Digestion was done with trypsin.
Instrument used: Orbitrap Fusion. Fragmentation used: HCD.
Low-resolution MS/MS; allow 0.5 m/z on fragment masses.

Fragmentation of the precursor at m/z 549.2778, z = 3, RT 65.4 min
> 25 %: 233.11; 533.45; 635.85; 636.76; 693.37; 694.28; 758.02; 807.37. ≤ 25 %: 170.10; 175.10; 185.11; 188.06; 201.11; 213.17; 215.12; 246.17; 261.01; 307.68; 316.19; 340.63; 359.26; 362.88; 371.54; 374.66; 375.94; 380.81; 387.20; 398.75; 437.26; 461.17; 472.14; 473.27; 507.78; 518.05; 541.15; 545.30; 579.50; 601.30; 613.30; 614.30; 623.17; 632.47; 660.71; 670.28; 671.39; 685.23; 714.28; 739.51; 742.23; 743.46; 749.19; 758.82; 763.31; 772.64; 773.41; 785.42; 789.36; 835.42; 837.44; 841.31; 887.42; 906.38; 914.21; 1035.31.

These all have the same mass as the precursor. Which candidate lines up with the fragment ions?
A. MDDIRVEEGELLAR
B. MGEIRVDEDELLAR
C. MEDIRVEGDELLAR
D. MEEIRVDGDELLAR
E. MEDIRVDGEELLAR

C

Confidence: 0.99
Annotated peaks: 175.10 y1, 246.17 y2, 359.26 y3, 601.30 y5, 773.41 y7, 387.20 y7(2+), 579.50 y10(2+), 635.85 y11(2+), 693.37 y12(2+), 758.02 y13(2+), 261.01 b2, 437.26 b7(2+), 233.11 a2, 461.17 a4, 472.14 b4-17 or y4